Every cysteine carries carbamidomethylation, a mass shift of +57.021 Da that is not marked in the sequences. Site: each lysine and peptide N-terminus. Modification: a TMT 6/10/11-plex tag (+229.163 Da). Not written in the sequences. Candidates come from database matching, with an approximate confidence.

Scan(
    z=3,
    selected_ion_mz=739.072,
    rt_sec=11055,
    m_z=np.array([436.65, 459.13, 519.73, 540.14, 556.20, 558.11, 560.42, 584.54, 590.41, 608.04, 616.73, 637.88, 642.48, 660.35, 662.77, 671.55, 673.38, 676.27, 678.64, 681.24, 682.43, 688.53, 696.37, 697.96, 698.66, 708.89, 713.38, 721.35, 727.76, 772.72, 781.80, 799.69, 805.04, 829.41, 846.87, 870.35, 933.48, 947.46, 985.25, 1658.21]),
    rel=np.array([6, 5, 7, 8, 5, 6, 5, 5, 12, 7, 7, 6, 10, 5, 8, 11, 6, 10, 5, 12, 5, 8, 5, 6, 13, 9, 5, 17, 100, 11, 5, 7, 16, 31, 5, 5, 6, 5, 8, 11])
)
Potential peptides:
#1 LQIYAVDSLLAQLPACPN [0.90]
Calculated monoisotopic mass: 2214.1921 Da | Explained intensity: 19% | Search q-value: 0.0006 | Source protein: RING-type domain-containing protein (PAPYR_6404, A0ABQ8UFE7) | Cleavage: one end was not made by the enzyme
Annotation:
- b13^2+, 829.41
- y6, 671.55
- b13, 1658.21
- b11^2+, 708.89
- y7, 799.69
- b9-18^2+, 608.04
- b3, 584.54

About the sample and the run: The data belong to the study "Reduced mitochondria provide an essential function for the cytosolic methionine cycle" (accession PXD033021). This one is from Paratrimastix pyriformis. Conditions of this sample: material: cells; tmt channels: differential centrifugation subcellular fractions (LOPIT). Digestion was done with trypsin. Peptides were fragmented with CID and the spectra were recorded on Orbitrap Fusion. Low-resolution MS/MS; allow 0.5 m/z on fragment masses.